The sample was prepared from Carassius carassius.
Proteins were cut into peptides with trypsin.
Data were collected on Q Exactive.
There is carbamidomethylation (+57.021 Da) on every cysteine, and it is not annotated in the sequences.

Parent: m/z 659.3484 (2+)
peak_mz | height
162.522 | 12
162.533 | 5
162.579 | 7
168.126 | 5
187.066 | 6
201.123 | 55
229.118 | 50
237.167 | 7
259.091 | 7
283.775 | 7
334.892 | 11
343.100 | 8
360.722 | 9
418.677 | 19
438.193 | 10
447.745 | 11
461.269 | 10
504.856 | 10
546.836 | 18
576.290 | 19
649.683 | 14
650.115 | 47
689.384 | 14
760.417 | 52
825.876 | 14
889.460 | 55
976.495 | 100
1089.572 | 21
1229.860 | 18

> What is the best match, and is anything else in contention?
  DLLSEALDSAGVK [near certain, 99%]

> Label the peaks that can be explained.
201.123: a2, 229.118: b2, 461.269: y5, 576.290: y6, 689.384: y7, 760.417: y8, 889.460: y9, 976.495: y10, 1089.572: y11